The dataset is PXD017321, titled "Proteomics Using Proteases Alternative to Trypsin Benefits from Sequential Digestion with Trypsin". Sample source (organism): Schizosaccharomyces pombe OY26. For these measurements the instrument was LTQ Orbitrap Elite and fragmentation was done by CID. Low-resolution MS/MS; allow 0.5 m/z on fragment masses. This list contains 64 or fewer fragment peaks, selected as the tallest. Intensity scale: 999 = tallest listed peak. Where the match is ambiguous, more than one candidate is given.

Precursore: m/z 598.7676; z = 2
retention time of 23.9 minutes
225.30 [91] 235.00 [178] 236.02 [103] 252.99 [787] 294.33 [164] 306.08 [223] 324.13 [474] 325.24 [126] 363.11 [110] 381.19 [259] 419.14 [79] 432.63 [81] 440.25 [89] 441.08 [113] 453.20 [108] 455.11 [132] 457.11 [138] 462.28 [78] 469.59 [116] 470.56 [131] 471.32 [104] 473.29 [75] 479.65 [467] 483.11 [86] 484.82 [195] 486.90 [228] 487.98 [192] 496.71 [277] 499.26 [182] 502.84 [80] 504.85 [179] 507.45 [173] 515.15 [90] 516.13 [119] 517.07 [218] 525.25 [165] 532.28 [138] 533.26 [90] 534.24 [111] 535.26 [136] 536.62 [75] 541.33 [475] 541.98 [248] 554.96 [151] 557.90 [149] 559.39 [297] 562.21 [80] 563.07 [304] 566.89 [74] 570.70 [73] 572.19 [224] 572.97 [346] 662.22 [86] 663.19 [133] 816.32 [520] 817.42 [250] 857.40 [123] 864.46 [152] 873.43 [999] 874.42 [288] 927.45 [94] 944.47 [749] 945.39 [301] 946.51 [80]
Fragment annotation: 235.00 -> b2-H2O | 252.99 -> b2 | 306.08 -> b3-H2O | 324.13 -> b3 | 363.11 -> b4-H2O | 381.19 -> b4 | 534.24 -> y5 | 535.26 -> b6 | 541.33 -> y11++ | 662.22 -> y6 | 816.32 -> y8 | 817.42 -> y8 M+1 | 864.46 -> b9 | 873.43 -> y9 | 874.42 -> y9 M+1 | 927.45 -> y10-NH3 | 944.47 -> y10 | 945.39 -> y10 M+1
Matches:
* DHAGPGKNSQGE [0.99]
Modifications: none | Theoretical neutral mass: 1195.5218 Da | Error: -0.9 ppm | Matched intensity: 47% | Cleavages seen: 7 of 11 | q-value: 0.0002 | Source protein: Sulfate adenylyltransferase (sua1, P78937) | Protein positions: 289-300 | Precursor neutral mass: 1195.521 Da | Order not shown by the fragments: P5-G6, N8-S9, Q10-E12